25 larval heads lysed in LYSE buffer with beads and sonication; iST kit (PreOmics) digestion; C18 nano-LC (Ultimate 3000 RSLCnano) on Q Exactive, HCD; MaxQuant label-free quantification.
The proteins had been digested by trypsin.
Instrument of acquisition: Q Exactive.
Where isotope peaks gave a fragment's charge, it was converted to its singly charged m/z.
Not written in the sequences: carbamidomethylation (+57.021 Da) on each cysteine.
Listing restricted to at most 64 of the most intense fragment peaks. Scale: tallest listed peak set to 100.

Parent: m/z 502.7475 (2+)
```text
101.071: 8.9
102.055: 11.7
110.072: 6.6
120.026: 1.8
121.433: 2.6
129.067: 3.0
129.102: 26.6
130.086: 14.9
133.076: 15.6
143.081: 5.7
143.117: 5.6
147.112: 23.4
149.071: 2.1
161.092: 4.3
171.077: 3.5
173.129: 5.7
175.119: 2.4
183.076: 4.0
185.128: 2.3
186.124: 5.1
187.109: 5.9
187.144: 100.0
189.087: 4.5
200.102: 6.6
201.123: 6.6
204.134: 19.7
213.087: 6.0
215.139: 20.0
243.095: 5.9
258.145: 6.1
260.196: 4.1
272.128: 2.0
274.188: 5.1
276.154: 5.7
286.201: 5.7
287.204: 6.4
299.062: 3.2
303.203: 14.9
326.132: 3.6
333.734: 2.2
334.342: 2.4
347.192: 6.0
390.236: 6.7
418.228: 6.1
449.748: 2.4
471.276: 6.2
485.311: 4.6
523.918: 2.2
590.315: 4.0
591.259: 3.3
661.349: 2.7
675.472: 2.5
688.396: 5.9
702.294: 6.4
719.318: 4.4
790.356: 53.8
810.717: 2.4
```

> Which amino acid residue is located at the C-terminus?
Lysine, written K.

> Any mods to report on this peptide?
None to report.

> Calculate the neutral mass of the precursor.
Neutral mass = 2 × (m/z − 1.00728) = 1003.480 Da.

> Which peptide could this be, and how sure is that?
- TLAQEDAEK	very high, 99%

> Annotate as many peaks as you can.
187.14 a2
790.36 y7
129.10 y1-H2O
147.11 y1
215.14 b2
130.09 y1-NH3
102.06 E immonium
101.07 Q immonium
200.10 AQ internal
702.29 y6-NH3
258.15 y2-H2O
347.19 y3
276.15 y2
719.32 y6
591.26 y5
185.13 LA internal

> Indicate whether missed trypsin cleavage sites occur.
It has none.

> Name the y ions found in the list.
y1, y2, y3, y5, y6 and y7.